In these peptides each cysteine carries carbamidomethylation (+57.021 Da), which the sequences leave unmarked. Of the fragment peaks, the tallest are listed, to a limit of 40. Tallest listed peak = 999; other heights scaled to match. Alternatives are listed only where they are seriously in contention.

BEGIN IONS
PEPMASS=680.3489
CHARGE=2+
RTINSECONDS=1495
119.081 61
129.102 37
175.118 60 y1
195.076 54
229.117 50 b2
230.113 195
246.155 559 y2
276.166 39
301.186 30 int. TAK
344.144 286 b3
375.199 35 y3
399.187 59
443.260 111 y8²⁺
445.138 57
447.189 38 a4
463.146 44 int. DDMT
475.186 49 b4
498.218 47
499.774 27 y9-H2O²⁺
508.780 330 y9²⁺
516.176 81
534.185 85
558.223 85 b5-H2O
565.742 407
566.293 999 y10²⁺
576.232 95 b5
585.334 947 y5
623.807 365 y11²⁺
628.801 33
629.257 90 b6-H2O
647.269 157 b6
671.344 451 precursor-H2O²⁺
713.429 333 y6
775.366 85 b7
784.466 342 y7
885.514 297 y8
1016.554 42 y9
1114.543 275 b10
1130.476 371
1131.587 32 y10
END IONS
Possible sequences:
1) IDDMTAKPIEAR: 99%
Mods: none
Chemical formula: C57H98N16O20S
Calculated monoisotopic mass: 1358.6864 Da
Explained intensity: 80%
Cleavages seen: 10 of 11

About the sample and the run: Sample details: run type: standard. Fragmentation was done with HCD. Source: synthetic peptides.